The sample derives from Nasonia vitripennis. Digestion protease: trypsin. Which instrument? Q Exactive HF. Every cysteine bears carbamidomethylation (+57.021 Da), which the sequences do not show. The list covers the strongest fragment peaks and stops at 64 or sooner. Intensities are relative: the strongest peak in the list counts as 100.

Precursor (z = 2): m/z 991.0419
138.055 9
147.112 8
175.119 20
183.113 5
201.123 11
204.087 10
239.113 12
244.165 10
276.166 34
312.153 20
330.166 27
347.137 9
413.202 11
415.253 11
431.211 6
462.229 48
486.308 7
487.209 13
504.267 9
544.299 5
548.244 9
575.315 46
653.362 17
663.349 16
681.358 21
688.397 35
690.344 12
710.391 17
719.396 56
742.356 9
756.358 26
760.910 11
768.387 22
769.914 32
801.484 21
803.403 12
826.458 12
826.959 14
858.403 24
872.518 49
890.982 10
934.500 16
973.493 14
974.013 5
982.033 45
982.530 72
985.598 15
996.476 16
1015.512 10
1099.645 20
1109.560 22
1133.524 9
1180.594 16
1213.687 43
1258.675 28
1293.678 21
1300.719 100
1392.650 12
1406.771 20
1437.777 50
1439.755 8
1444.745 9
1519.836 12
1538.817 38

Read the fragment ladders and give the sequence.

The 2+ precursor ion, m/z 991.0419, has neutral mass 1980.069 Da.

The y-ion series, read from the C-terminus, with a start of 19.018 (water plus a proton):
y1 175.119: +156.101 = R
y2 276.166: +101.047 = T
y? 462.229: +186.063 = tentatively W, or A + D, or E + G, order unknown
y? 575.315: +113.086 = L/I
y? 688.397: +113.082 = L/I
y? 801.484: +113.087 = L/I
y? 872.518: +71.034 = A
y? 985.598: +113.080 = L/I
y? 1099.645: +114.047 = N
y? 1213.687: +114.042 = N
y? 1300.719: +87.032 = S
y? 1437.777: +137.058 = H
y? 1538.817: +101.040 = T
Mass difference, last y ion to MH+: 442.26 = an unresolved gap

For the b series, read from the N-terminus and start from a proton (1.007):
b2 201.123: +200.116 = tentatively L/I + S, or T + V, order unknown
b3 330.166: +129.043 = E
b5 544.299: +214.133 = tentatively L/I + T, order unknown
b6 681.358: +137.059 = H
b7 768.387: +87.029 = S
b9 996.476: +228.089 = tentatively M + P, or N + N, order unknown
b10 1109.560: +113.084 = L/I
b11 1180.594: +71.034 = A
b12 1293.678: +113.084 = L/I
b13 1406.771: +113.093 = L/I
b14 1519.836: +113.065 = L/I

Across the two ladders, b 330.166 to the complement of y 1538.817: 113.10 = L/I

That gives <gap 200.116>ELTHSNNLALLL<gap 186.063>TR; these steps do not settle the rest. Each L may be isoleucine.

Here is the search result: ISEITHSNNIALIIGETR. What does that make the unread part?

- IS: calculated 200.116, observed 200.116
- GE: calculated 186.064, observed 186.063
Calculated mass 1980.064 Da; observed 1980.069 Da.

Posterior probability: 0.99
Fragment assignments: y1 (175.119), b2-H2O (183.113), b2 (201.123), internal-TH (239.113), y2 (276.166), b3-H2O (312.153), b3 (330.166), internal-SEIT (431.211), y4 (462.229), b5 (544.299), y5 (575.315), a6 (653.362), b6-H2O (663.349), b6 (681.358), y6 (688.397), y13-H2O^2 (710.391), y13^2 (719.396), y14-H2O^2 (760.910), b7 (768.387), y14^2 (769.914), y7 (801.484), y15^2 (826.458), y15^2 M+1 (826.959), y8 (872.518), y16^2 (890.982), y17^2 (934.500), parent-H2O^2 (982.033), parent-NH3^2 (982.530), y9 (985.598), b9 (996.476), y10 (1099.645), b10 (1109.560), b11 (1180.594), y11 (1213.687), b12 (1293.678), y12 (1300.719), b13 (1406.771), y13 (1437.777), b14 (1519.836), y14 (1538.817)